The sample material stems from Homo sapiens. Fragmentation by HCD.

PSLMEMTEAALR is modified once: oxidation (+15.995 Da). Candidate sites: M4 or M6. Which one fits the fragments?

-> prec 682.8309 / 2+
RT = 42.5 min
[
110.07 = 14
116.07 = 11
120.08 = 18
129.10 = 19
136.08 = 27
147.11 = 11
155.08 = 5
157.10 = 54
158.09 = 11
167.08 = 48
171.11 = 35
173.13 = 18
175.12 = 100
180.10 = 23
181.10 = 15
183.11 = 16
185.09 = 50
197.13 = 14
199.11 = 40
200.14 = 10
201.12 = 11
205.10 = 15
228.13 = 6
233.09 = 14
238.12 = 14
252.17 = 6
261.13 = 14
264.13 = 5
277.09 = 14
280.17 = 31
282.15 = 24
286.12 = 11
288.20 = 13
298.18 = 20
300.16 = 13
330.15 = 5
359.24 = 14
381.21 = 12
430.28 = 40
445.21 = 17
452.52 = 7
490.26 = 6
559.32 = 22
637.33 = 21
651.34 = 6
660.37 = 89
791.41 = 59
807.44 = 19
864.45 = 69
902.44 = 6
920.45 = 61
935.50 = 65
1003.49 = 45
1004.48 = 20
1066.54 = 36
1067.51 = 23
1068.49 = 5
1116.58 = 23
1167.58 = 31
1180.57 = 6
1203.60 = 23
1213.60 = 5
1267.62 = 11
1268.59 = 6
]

Answer: M4 (PSLM(+15.99)EMTEAALR). b4 at 445.21, y7 at 791.41 and y8 at 920.45: consistent with M4, not with M6.

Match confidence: confident, 99%
Fragment annotation:
175.12 y1
288.20 y2
359.24 y3
430.28 y4
559.32 y5
660.37 y6
791.41 y7
920.45 y8
1180.57 y10
185.09 b2
298.18 b3
445.21 b4
158.09 y1-NH3
902.44 y8-H2O
1003.49 y9-CH4SO
1116.58 y10-CH4SO
1203.60 y11-CH4SO
167.08 b2-H2O
280.17 b3-H2O
381.21 b4-CH4SO
157.10 a2
173.13 int SL-CO
183.11 int SL-H2O
201.12 int SL
205.10 int MT-CO
233.09 int MT
261.13 int LM(+15.99)
277.09 int M(+15.99)E